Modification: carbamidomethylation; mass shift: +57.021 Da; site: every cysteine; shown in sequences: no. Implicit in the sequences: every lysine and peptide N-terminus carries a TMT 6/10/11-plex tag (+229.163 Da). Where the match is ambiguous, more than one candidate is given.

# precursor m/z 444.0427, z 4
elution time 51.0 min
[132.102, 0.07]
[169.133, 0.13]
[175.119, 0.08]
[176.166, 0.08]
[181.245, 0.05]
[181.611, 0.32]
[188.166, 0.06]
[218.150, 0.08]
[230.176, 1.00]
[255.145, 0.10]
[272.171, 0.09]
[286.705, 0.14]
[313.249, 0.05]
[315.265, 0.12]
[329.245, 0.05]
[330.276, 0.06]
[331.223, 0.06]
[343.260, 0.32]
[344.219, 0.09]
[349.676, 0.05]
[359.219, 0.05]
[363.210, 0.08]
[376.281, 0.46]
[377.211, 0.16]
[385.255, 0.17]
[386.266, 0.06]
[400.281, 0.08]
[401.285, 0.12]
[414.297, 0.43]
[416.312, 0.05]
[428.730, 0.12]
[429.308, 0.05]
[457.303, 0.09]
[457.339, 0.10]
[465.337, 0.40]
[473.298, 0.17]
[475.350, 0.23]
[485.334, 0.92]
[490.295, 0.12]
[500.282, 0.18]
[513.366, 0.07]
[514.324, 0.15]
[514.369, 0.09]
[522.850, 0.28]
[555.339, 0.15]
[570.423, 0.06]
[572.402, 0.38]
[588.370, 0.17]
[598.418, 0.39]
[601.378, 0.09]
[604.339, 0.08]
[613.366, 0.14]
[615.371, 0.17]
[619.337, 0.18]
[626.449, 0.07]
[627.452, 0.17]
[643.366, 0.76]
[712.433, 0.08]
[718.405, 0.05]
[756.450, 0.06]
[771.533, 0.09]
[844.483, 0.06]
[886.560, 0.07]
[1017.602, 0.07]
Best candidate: IAALMDKPVK - high
PTMs: only the fixed ones | Precursor error: +12.1 ppm | Backbone bonds with an ion: 9 of 9 | Source protein: Uridine phosphorylase (udp, P12758) | Residues: 34-43 | Residues the ladder does not order: none
Ions assigned: {"y1": 376.281, "y2": 475.350, "y3": 572.402, "y3(2+)": 286.705, "y4(2+)": 465.337, "y5(2+)": 522.850, "y6(2+)": 588.370, "b1": 343.260, "b2": 414.297, "b3": 485.334, "b4": 598.418, "b6": 844.483, "b7(2+)": 601.378, "a1": 315.265, "a3": 457.339, "a4": 570.423, "internal-DK": 473.298, "internal-MDK": 604.339}

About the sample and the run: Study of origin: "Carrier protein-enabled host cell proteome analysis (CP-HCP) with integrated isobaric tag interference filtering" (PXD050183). The material is from Escherichia coli. Sample conditions: strain: DH5-alpha; material: cell lysate digest; medium: LB broth. Proteolysis: trypsin. Data were collected with HCD fragmentation on Orbitrap Fusion.